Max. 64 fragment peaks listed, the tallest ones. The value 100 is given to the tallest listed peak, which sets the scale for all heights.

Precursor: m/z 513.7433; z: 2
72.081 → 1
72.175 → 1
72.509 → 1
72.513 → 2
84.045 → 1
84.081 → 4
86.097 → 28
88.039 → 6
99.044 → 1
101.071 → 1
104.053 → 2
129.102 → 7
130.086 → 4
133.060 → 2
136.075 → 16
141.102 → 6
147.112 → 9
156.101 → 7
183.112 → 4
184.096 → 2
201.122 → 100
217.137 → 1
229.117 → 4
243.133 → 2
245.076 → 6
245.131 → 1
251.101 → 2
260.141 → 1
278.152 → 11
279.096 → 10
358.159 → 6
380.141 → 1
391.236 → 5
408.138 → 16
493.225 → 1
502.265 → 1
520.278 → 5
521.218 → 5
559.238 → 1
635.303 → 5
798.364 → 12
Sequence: DIYDELMK
How sure: near certain
Could also be: n/a
Precursor error: -1.9 ppm | Intensity explained: 89% | Cleavages seen: 6 of 7 | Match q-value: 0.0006 | Protein: Proteasome subunit beta (prcB, A0A0K2GG69) | Protein positions: 261-268 | Taxon: Nitrospira moscoviensis | Stretches of unproven order: D1-I2
Assignments:
| m/z | ion |
|---|---|
| 147.11 | y1 |
| 278.15 | y2 |
| 391.24 | y3 |
| 520.28 | y4 |
| 635.30 | y5 |
| 798.36 | y6 |
| 229.12 | b2 |
| 129.10 | y1-H2O |
| 130.09 | y1-NH3 |
| 260.14 | y2-H2O |
| 502.27 | y4-H2O |
| 88.04 | a1 |
| 201.12 | a2 |
| 217.14 | internal LM-CO |
| 243.13 | internal EL |
| 245.08 | internal DE |
| 245.13 | internal LM |
| 251.10 | internal YD-CO |
| 279.10 | internal YD |
| 358.16 | internal DEL |
| 408.14 | internal YDE |
| 521.22 | internal IYDE |
| 84.05 | imm(E-H2O) |
| 84.08 | imm(K-NH3) |
| 86.10 | imm(L/I) |
| 104.05 | imm(M) |
| 136.08 | imm(Y) |

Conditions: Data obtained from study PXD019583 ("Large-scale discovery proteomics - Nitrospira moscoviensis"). Biological source: Nitrospira moscoviensis. Enzymatic digestion was performed using trypsin. The mass spectrometer was Q Exactive.